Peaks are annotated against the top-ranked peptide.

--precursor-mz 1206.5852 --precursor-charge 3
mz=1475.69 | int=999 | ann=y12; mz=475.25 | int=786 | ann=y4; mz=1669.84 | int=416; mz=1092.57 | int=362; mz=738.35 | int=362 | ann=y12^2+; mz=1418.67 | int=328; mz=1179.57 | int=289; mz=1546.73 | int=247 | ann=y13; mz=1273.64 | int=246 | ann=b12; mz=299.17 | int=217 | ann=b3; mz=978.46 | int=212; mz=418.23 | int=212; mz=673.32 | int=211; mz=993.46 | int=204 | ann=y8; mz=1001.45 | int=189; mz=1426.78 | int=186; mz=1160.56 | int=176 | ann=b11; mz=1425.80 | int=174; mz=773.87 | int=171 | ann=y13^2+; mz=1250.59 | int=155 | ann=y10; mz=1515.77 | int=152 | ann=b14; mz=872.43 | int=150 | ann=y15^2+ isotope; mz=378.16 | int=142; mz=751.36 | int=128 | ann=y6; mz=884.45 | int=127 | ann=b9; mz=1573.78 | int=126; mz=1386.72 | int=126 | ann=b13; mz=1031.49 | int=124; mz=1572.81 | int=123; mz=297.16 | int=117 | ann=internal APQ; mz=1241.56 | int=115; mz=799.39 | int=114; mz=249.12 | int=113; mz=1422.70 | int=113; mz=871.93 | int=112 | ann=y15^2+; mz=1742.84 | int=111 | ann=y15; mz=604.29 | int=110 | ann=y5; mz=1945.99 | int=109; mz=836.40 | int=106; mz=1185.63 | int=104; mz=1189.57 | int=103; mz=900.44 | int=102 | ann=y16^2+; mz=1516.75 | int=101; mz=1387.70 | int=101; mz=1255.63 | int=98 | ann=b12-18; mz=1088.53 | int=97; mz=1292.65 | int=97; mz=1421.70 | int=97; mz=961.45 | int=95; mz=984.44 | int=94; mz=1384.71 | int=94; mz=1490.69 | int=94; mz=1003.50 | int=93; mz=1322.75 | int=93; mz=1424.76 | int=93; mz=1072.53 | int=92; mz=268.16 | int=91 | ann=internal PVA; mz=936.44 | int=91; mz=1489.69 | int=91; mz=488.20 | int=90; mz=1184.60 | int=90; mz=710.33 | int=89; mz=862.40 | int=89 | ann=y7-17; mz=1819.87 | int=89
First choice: IGQITADGQFEILESTDGPVAPQAWNQFEPSSK[Carbamidomethyl]
P(correct): 20%
Other contenders: IGQITADGQFEILESTDGPVAPQAWNQFE[Carbamidomethyl]PSSK, 15%; another sequence or form, 65%
The doubt is over which residue is modified.
Precursor neutral mass: 3616.734 Da

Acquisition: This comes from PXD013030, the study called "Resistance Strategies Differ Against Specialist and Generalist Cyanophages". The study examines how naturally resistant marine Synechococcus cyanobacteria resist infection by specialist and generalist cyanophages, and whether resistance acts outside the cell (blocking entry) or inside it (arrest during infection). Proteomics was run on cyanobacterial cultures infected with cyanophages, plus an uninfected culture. enzyme=trypsin. The instrument was Q Exactive, and the fragmentation method was HCD.